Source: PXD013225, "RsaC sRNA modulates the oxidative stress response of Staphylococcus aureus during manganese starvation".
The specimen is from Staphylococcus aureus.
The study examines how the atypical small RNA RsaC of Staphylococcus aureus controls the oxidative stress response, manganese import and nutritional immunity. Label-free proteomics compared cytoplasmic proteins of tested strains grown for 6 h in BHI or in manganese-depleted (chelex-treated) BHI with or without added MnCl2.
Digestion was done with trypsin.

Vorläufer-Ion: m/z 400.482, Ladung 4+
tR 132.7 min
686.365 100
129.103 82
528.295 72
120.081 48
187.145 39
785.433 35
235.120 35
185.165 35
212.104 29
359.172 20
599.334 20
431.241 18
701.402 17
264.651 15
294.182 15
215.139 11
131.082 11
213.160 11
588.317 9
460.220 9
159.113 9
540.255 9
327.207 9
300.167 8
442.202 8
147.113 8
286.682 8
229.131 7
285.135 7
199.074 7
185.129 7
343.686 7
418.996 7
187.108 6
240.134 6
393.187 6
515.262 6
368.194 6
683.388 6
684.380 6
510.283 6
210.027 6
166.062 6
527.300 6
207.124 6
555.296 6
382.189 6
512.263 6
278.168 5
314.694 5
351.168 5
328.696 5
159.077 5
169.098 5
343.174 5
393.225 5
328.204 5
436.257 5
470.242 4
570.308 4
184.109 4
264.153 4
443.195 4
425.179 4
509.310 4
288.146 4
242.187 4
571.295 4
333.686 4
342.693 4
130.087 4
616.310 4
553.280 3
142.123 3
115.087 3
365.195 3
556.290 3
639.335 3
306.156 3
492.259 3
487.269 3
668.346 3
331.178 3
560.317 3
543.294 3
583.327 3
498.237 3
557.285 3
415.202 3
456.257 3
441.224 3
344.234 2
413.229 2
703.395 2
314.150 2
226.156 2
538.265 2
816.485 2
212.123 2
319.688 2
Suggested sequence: IKPNFTIVSAPHFK - 99%
Mods: none
Elemental formula: C77H119N19O18
Theoretical neutral mass: 1597.8980 Da
Matched intensity: 75%
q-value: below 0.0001
Order not fixed by the main ion series: I1-K2, P3-T6
Ions assigned: 120.081 [imm(F)], 129.103 [y1-H2O], 130.087 [y1-NH3], 131.082 [internal SA-CO], 147.113 [y1], 159.077 [internal SA], 159.113 [internal VS-CO], 169.098 [internal AP], 184.109 [internal PN-CO], 185.165 [internal IV-CO], 187.108 [internal VS], 187.145 [internal TI-CO], 207.124 [internal PH-CO], 212.104 [internal PN], 213.160 [internal IV], 215.139 [internal TI], 226.156 [internal KP], 235.120 [internal PH], 242.187 [b2], 264.651 [y4^2], 285.135 [internal HF], 294.182 [y2], 300.167 [y5^2], 306.156 [internal APH], 342.693 [b6-NH3^2], 343.686 [y6^2], 359.172 [internal PNF], 382.189 [internal PHF], 393.187 [internal SAPH], 413.229 [y3-H2O], 431.241 [y3], 436.257 [b4-NH3], 460.220 [internal PNFT], 487.269 [internal KPNF], 510.283 [y4-H2O], 528.295 [y4], 583.327 [b5-NH3], 599.334 [y5], 683.388 [b6-H2O], 684.380 [b6-NH3], 686.365 [y6], 701.402 [b6], 785.433 [y7]